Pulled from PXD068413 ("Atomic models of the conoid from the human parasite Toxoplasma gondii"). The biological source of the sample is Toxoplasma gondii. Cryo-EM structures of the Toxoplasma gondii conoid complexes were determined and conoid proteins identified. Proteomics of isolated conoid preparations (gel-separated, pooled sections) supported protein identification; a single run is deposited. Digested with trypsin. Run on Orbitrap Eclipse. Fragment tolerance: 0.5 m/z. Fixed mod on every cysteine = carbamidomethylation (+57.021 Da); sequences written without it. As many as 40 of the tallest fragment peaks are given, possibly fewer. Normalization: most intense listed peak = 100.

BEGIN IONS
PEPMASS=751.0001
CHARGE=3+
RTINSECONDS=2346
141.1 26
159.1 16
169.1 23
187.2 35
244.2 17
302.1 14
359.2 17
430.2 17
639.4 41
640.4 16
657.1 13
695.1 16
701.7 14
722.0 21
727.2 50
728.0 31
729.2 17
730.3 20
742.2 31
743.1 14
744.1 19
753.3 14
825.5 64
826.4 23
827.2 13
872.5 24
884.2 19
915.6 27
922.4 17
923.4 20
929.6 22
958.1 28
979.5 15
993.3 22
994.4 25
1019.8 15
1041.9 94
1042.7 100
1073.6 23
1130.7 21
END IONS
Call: DAGDAGDPAGSDAGDGAVLPTHER
Confidence in the match: 90%
Also possible: none found
Modifications: none
Molecular formula: C90H139N29O39
Precursor error: -0.0 ppm
Intensity explained: 26%
Backbone bonds with an ion: 8 of 23
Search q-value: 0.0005
Protein's organism: Toxoplasma gondii
Order not shown by the fragments: D1-A2, G6-D7, P8-D15, A17-L19, P20-R24
Peaks accounted for:
- y5, 639.4
- y8 +AVL, 922.4
- y9 +G, 979.5
- y17(2+), 825.5
- b2 +DA, 187.2
- b3 +G, 244.2
- b4 +D, 359.2
- b5 +A, 430.2
- b2-18, 169.1
- a2, 159.1
- y5+i, 640.4